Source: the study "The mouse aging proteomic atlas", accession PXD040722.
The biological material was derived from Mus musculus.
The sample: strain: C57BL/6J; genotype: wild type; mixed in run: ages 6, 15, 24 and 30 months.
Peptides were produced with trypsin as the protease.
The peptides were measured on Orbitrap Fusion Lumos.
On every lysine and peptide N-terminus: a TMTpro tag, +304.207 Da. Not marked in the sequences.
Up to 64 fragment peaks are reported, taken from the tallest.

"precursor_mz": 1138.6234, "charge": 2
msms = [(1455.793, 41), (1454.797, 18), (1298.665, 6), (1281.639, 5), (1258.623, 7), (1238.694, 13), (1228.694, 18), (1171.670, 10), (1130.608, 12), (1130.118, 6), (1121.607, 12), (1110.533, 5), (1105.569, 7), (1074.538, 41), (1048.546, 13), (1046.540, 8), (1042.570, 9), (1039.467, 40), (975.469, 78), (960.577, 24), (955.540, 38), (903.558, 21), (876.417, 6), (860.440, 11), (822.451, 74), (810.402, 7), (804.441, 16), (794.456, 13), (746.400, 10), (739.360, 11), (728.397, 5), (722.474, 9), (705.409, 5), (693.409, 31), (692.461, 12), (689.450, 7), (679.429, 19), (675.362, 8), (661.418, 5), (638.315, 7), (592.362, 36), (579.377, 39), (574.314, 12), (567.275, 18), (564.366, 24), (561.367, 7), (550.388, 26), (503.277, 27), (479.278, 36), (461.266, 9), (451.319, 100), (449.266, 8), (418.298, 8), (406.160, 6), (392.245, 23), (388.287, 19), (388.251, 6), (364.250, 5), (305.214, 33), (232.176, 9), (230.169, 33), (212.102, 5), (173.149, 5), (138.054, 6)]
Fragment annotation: 451.319: y1+ | 579.377: y2+ | 692.461: y3+ | 903.558: y5+ | 960.577: y6+ | 1171.670: y8+ | 1228.694: y9+ | 1454.797: y11+ | 392.245: b1+ | 479.278: b2+ | 592.362: b3+ | 693.409: b4+ | 822.451: b5+ | 1048.546: b7+ | 1105.569: b8+ | 561.367: y2-H2O+ | 461.266: b2-H2O+ | 804.441: b5-H2O+ | 364.250: a1+ | 564.366: a3+ | 794.456: a5+ | 212.102: int. PN | 305.214: cleaved tag
Plausible peptides:
#1 SSITEPEGPNGPNIQK, probability 0.99
Chemical formula: C86[13C]14H164N22[15N]4O33; Theoretical neutral mass: 2275.2305 Da; Precursor mass error: +0.8 ppm; Explained intensity: 48%; Backbone bonds with an ion: 12 of 15; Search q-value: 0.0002